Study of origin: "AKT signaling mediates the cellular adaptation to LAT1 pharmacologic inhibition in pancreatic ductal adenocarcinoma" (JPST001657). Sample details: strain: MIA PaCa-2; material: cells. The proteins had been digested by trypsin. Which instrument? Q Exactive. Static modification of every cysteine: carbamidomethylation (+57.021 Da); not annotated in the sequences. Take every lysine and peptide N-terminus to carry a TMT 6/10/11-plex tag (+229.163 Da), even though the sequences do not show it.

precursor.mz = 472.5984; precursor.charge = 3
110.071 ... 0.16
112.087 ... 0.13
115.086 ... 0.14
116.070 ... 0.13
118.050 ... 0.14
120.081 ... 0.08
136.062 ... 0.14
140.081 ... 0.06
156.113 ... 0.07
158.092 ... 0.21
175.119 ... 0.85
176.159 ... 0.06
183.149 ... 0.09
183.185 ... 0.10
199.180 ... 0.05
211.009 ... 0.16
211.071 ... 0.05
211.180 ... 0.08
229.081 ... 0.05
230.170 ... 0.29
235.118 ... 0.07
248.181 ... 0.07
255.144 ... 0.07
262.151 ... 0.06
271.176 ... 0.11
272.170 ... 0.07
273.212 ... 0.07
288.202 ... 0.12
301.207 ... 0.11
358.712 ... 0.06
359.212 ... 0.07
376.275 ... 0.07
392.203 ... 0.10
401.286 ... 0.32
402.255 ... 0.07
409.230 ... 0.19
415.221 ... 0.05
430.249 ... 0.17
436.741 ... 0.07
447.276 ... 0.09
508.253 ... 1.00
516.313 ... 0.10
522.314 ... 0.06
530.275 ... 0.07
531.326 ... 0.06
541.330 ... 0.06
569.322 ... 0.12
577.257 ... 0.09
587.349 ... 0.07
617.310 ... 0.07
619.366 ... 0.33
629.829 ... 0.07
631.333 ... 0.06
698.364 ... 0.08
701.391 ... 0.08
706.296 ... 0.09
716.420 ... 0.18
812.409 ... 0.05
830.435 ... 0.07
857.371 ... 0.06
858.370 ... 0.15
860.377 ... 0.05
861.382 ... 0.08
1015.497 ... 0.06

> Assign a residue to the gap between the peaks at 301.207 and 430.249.
Gap of 129.042 observed, consistent with residue mass 129.043 for glutamate (E).

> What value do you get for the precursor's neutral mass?
In daltons, 1414.773, from (m/z − 1.00728) × 3.

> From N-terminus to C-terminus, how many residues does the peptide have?
Peptide length = 10 residues.

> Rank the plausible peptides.
AERENADIIR 0.99

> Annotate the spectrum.
Imm-R-NH3 at 112.09, y1-NH3 at 158.09, y1 at 175.12, tag ion at 230.17, y2-NH3 at 271.18, a1 at 273.21, y2 at 288.20, b1 at 301.21, y3 at 401.29, a2 at 402.26, b5 2+ at 415.22, b2 at 430.25, b7 2+ at 508.25, y4 at 516.31, b3-NH3 at 569.32, y5 at 587.35, b4-NH3 at 698.36, y6 at 701.39, b5-NH3 at 812.41, y7 at 830.44, b7 at 1015.50

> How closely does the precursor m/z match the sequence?
The m/z should be 472.5983 in theory, so the error is +0.2 ppm.